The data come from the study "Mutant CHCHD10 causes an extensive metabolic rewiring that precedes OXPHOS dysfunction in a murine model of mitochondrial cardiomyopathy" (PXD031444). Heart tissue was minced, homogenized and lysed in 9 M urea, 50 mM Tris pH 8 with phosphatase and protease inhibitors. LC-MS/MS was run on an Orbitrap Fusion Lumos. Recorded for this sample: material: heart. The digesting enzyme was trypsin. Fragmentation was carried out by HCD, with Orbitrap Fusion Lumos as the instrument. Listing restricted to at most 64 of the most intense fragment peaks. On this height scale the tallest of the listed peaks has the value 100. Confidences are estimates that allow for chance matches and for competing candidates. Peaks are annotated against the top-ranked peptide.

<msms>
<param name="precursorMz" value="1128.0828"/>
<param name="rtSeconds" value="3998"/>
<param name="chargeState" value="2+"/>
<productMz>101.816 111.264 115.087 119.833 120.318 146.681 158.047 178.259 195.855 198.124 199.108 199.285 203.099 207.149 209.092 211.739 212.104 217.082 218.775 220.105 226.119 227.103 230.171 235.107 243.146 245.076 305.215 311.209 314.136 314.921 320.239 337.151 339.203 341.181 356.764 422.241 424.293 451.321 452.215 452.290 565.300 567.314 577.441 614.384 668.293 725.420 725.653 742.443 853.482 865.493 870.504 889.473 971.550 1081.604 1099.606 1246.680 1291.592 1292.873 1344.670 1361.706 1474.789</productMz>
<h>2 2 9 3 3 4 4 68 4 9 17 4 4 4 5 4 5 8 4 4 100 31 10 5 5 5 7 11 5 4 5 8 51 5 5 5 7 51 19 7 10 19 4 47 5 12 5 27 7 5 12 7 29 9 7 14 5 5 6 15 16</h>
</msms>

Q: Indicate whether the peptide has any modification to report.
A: Affirmative: a TMTpro tag on K16.

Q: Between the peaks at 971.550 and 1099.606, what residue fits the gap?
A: Spacing 128.056 -> glutamine (Q), residue mass 128.059.

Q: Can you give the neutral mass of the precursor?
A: From (m/z − 1.00728) × 2 we get 2254.151 Da.

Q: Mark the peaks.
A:
mz,ion
451.321,y1
614.384,y2
742.443,y3
870.504,y4
971.550,y5
1099.606,y6
1246.680,y7
1361.706,y8
1474.789,y9
217.082,b2
314.136,b3
668.293,b6
725.420,y3-NH3
853.482,y4-NH3
1081.604,y6-H2O
1344.670,y8-NH3
339.203,internal PQI
452.215,internal PEPQ
452.290,internal PQIL
565.300,internal PEPQI
567.314,internal PQILD
305.215,tag ion

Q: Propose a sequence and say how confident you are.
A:
* SEPEPQILDFQTQQYK(+304.21), confident

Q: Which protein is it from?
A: Peroxisomal acyl-coenzyme A oxidase 1 (Acox1, Q9R0H0), residues 315 to 330 (not unique: other genes encoding it, 2).

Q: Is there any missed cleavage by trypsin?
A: It has none.